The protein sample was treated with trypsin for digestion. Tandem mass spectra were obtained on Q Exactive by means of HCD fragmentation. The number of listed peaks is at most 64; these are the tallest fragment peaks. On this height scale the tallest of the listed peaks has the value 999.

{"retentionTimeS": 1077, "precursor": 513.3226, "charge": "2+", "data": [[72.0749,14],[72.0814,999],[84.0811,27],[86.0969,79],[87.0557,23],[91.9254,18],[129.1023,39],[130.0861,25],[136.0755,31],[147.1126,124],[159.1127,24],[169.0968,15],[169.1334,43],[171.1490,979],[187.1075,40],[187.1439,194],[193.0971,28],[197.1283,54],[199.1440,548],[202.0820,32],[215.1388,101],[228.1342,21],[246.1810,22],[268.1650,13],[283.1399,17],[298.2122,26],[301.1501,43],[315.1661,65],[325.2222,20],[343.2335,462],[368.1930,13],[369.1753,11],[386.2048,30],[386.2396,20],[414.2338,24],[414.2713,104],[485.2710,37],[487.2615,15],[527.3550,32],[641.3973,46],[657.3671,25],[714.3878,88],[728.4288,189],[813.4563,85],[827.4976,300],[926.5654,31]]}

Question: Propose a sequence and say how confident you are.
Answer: VVVSNLAPVK
How sure: high

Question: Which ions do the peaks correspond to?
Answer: y1+ +K 147.1126, y2+ +V 246.1810, y3+ +P 343.2335, y4+ +A 414.2713, y5+ +L 527.3550, y6+ +N 641.3973, y7+ +S 728.4288, y8+ +V 827.4976, y9+ +V 926.5654, b2+ +VV 199.1440, b3+ +V 298.2122, y1-H2O+ 129.1023, y1-NH3+ 130.0861, y3-H2O+ 325.2222, a2+ 171.1490, int. VS-CO 159.1127, int. AP 169.0968, int. PV-CO 169.1334, int. VS 187.1075, int. PV 197.1283, int. SN 202.0820, int. NL 228.1342, int. APV 268.1650, int. VSN-H2O 283.1399, int. VSN 301.1501, int. SNL 315.1661, int. SNLA 386.2048, int. VSNL 414.2338, imm(V) 72.0814, imm(K-NH3) 84.0811, imm(L/I) 86.0969, imm(N) 87.0557

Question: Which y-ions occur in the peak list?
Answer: y1, y2, y3, y4, y5, y6, y7, y8 and y9.

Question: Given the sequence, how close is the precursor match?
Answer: The deviation from the calculated m/z of 513.3213 is +2.5 ppm.

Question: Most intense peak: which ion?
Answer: At m/z 72.0814: imm(V), corresponding to the immonium ion of valine.

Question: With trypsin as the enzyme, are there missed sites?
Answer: None were missed.